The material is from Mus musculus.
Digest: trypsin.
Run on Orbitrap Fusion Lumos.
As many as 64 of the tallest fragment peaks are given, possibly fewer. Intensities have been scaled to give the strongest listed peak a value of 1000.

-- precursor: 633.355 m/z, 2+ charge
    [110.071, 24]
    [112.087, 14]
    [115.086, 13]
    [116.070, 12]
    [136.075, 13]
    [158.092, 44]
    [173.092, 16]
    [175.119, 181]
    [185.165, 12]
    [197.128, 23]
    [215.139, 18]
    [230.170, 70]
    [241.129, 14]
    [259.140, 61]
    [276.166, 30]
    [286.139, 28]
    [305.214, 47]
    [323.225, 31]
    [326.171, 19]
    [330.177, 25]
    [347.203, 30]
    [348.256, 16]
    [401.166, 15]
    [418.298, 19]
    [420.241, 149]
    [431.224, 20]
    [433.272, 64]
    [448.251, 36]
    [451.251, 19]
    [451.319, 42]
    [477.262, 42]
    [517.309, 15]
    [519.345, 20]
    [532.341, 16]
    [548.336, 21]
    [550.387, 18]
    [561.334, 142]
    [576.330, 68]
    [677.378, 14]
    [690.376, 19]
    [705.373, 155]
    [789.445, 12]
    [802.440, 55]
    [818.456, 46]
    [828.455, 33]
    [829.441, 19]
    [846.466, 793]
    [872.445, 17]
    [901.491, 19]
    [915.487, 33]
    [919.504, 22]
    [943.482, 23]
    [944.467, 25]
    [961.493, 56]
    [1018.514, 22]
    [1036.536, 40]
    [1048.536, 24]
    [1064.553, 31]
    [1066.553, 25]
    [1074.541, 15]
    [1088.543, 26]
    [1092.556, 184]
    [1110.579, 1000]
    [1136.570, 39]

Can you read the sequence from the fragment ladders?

With m/z 633.355 and charge 2+, the precursor has a neutral mass of 1264.695 Da.

Start at 19.018 (water plus a proton) and follow the y series from the C-terminus:
y1 175.119: +156.101 = R
y2 276.166: +101.047 = T
y3 347.203: +71.037 = A
y4 448.251: +101.048 = T
y5 561.334: +113.083 = L/I
y6 690.376: +129.042 = E
y7 789.445: +99.069 = V
y8 846.466: +57.021 = G
Step from the last y ion to MH+: 419.24 = a mass that would fit D, after taking off the terminal +304.21

b series, read from the N-terminus, beginning at a proton (1.007):
b1 420.241: +419.234 = a mass that would fit D, after taking off the terminal +304.21
b2 477.262: +57.021 = G
b3 576.330: +99.068 = V
b4 705.373: +129.043 = E
b5 818.456: +113.083 = L/I
b6 919.504: +101.048 = T
From the final b ion to the full peptide (MH+, water subtracted): 328.19 = a stretch of undetermined residues

From these steps alone: (419.234 Da)GVELTATR. Each L may be isoleucine.

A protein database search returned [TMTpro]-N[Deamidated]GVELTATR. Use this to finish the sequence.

419.234: [TMTpro]-N[Deamidated], 419.234 by calculation
Calculated mass 1264.695 Da; observed 1264.695 Da.

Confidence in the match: firm
Annotation:
112.087 immonium R-NH3
158.092 y1-NH3
173.092 internal-TA
175.119 y1
197.128 internal-LT-H2O
215.139 internal-LT
259.140 y2-NH3
276.166 y2
286.139 internal-GVE
305.214 cleaved tag
330.177 y3-NH3
347.203 y3
420.241 b1
431.224 y4-NH3
448.251 y4
477.262 b2
548.336 a3
561.334 y5
576.330 b3
677.378 a4
690.376 y6
705.373 b4
789.445 y7
818.456 b5
828.455 y8-H2O
829.441 y8-NH3
846.466 y8
901.491 b6-H2O
919.504 b6